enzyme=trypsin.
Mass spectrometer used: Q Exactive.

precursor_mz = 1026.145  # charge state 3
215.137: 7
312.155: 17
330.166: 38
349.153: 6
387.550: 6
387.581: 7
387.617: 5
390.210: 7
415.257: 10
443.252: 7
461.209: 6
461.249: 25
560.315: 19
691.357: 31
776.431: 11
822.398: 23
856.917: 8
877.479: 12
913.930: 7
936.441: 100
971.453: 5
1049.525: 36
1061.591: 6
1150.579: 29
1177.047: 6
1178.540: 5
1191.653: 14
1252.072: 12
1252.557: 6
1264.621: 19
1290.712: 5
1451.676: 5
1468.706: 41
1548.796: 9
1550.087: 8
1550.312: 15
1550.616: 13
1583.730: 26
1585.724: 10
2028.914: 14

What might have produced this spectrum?
* LTDLMMETLSN[+0.9840]DKDGFNTINMMVASGAR | 98%

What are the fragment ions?
y4 (390.21) | y5 (461.25) | y6 (560.32) | y7 (691.36) | y8 (822.40) | y9 (936.44) | y10 (1049.53) | y11 (1150.58) | y12 (1264.62) | y14 (1468.71) | y15 (1583.73) | y17++ (913.93) | y18++ (971.45) | y19 (2028.91) | y23++ (1252.07) | b2 (215.14) | b3 (330.17) | b4 (443.25) | b3-H2O (312.16) | a4 (415.26) | int. TDLM (461.21)

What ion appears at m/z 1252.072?
m/z 1252.072 is due to y23++, that is, the last 23 residues (METLSNDKDGFNTINMMVASGAR), charge 2+.

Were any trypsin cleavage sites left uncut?
The peptide has 1, after K13.

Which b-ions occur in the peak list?
b2, b3 and b4.